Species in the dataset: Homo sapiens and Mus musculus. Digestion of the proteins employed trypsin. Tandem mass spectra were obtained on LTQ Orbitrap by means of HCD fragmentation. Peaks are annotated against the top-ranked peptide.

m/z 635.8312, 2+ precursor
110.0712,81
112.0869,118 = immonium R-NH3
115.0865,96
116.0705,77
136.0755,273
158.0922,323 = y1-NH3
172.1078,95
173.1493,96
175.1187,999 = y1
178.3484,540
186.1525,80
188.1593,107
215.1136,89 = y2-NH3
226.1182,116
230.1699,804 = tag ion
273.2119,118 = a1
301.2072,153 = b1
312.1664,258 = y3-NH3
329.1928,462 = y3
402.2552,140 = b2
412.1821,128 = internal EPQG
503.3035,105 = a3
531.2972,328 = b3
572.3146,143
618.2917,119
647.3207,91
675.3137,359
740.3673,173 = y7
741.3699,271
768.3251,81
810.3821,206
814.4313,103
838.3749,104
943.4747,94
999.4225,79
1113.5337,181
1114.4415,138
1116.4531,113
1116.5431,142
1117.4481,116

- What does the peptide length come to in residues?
  10 residues.

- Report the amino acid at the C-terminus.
  It is arginine (R).

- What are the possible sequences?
  [TMT6plex]-ATEPQGEPGR
Estimated probability: 98%

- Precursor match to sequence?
  Theoretical m/z = 635.8331, thus error = -3.0 ppm.

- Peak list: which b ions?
  b1, b2 and b3.

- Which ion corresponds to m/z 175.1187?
  The peak at m/z 175.1187 is y1: the last residue (R), charge 1+.

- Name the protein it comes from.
  Rab11 family-interacting protein 5 (Rab11fip5, Q6ZQ33, Mus musculus), residues 714 to 723.